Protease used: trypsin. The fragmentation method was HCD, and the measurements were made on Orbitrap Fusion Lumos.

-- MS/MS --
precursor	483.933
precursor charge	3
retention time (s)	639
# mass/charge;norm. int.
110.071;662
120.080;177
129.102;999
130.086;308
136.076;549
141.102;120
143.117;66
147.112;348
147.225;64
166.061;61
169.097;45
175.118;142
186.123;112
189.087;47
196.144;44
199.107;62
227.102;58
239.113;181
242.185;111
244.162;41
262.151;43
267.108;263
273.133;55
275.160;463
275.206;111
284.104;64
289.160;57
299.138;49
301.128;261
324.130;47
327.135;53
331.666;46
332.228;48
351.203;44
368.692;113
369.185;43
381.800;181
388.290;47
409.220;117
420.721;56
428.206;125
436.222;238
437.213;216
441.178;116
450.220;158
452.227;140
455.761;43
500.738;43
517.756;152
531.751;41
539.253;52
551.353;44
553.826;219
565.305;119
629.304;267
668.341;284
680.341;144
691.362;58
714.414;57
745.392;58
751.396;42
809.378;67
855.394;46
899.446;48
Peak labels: y1+ +K 147.112 | y2+ +K 275.206 | y3+ +L 388.290 | y4+ +Y 551.353 | y5+ +Y 714.414 | b2+ +HE 267.108 | b3+ +G 324.130 | b4+ +L 437.213 | b6++ +K[+57.0215]N 368.692 | b7++ +Y 450.220 | b8++ +Y 531.751 | y1-H2O+ 129.102 | y1-NH3+ 130.086 | a2+ 239.113 | a4+ 409.220 | int NYY 441.178 | imm H 110.071 | imm Y 136.076
Proposed peptides:
1. HEGLK[+57.0215]NYYLKK [0.70]
Observed mass: 1448.777 Da